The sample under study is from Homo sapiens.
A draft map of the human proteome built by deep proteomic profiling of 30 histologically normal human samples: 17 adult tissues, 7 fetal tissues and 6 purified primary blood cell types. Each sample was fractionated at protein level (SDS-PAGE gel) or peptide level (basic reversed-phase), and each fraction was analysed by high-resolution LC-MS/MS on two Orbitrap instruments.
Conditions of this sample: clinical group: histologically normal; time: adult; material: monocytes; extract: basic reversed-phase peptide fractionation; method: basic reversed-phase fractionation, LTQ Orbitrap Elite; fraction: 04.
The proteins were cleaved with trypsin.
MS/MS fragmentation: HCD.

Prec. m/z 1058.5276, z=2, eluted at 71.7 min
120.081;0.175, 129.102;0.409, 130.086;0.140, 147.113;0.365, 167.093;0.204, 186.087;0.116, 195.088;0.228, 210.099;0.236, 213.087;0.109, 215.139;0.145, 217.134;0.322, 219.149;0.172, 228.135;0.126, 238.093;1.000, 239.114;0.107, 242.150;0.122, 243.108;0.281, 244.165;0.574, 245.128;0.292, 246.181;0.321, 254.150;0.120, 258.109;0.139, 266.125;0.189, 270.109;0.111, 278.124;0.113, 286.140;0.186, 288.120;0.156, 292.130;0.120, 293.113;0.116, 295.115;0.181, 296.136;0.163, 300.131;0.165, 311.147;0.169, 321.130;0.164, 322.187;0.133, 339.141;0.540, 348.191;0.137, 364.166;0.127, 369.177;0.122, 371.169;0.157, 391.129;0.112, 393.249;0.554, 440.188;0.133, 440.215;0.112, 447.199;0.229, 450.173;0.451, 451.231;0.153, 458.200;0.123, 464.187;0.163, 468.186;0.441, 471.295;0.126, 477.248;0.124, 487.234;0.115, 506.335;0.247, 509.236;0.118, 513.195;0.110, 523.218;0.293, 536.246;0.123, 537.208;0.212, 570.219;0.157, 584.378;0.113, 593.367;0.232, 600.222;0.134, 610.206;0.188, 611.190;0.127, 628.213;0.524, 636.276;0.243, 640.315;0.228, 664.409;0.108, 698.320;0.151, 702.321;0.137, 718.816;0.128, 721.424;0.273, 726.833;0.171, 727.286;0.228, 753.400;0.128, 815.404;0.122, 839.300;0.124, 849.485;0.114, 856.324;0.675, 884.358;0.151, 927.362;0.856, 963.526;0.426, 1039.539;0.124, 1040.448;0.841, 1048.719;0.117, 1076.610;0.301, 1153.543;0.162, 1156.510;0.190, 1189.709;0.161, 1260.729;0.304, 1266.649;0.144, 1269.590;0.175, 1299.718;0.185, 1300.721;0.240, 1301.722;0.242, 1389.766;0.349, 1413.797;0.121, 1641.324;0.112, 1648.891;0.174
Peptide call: [+43.0058]-GHTEC[+57.0215]VEALINQGASIFVK
Confidence in the match: 0.99
Next best: -
Modifications: carbamylation on the N-terminus and carbamidomethylation on C5 | Mass error: -0.6 ppm | Share of listed intensity explained: 58% | Cleavages seen: 17 of 18 | Protein match: Serine/threonine-protein phosphatase 6 regulatory ankyrin repeat subunit B (ANKRD44, Q8N8A2) | Taxon: Homo sapiens | Observed mass: 2115.041 Da | Order taken from the database: G1-H2
Fragment assignments:
- y1+, 147.113
- y2+, 246.181
- y3+, 393.249
- y4+, 506.335
- y5+, 593.367
- y6+, 664.409
- y7+, 721.424
- y8+, 849.485
- y9+, 963.526
- y10+, 1076.610
- y11+, 1189.709
- y12+, 1260.729
- y13+, 1389.766
- y15+, 1648.891
- b2+, 238.093
- b3+, 339.141
- b4+, 468.186
- b5+, 628.213
- b6+, 727.286
- b7+, 856.324
- b8+, 927.362
- b9+, 1040.448
- b10+, 1153.543
- b12++, 698.320
- b13++, 726.833
- y1-H2O+, 129.102
- y1-NH3+, 130.086
- b3-H2O+, 321.130
- b4-H2O+, 450.173
- b5-H2O+, 610.206
- a2+, 210.099
- a3+, 311.147
- a4+, 440.188
- a5+, 600.222
- internal QG, 186.087
- internal IN, 228.135
- internal HT, 239.114
- internal NQ, 243.108
- internal NQG, 300.131
- internal SIF, 348.191
- internal NQGA, 371.169
- internal TEC[+57.0215], 391.129
- F immonium, 120.081